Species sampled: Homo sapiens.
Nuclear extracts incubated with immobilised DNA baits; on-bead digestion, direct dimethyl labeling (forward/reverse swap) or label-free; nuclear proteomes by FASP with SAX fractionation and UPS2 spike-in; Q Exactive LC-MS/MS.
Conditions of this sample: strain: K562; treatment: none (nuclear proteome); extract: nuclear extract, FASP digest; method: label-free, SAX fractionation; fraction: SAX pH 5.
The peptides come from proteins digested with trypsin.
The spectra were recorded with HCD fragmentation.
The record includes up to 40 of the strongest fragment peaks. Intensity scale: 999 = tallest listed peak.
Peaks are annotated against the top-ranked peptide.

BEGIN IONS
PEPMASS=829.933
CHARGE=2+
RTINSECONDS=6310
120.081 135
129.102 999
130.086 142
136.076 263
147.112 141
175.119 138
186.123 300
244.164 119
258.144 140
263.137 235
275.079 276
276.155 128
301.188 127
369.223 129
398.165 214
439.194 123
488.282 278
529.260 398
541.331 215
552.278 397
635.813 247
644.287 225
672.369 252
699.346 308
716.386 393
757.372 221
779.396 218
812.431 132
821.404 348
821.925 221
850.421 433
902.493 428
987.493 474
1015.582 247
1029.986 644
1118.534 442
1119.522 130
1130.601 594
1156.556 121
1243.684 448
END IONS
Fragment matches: 147.112 is y1; 276.155 is y2; 779.396 is y6; 850.421 is y7; 987.493 is y8; 1118.534 is y9; 541.331 is b5; 672.369 is b6; 635.813 is b11++; 129.102 is y1-H2O; 130.086 is y1-NH3; 258.144 is y2-H2O; 757.372 is y13-NH3++; 821.404 is precursor-NH3++; 120.081 is Imm-F
Ranking:
1) KVEAIMHAFENLEK - firm
Theoretical neutral mass: 1657.8498 Da; Intensity explained: 40%; Organism: Homo sapiens; Precursor neutral mass: 1657.851 Da; Residues the ladder does not order: K1-I5, F9-N11